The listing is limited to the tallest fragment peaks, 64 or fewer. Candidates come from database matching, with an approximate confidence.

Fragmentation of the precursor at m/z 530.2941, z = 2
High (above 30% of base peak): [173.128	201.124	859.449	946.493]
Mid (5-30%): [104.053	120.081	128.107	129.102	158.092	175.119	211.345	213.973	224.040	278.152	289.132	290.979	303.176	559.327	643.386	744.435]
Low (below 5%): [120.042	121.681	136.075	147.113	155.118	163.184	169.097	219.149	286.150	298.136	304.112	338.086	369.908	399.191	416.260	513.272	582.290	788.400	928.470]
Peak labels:
175.12 → y1
303.18 → y2
416.26 → y3
643.39 → y5
744.44 → y6
946.49 → y8
201.12 → b2
158.09 → y1-NH3
286.15 → y2-NH3
513.27 → y4-NH3
928.47 → y8-H2O
298.14 → b3-H2O
399.19 → b4-H2O
173.13 → a2
304.11 → internal SDT
Ranking:
1. ISDTLNIQR	very high
PTMs: none; Calculated monoisotopic mass: 1058.5720 Da; Error: +1.5 ppm; Explained intensity: 61%; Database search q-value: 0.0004; Species: Bacillus subtilis; Observed mass: 1058.574 Da

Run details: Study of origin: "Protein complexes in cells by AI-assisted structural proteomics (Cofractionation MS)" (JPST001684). The sample was prepared from Bacillus subtilis subsp. subtilis str. 168. The sample: strain: 168. Proteins were proteolysed with trypsin. The spectra were recorded on Q Exactive.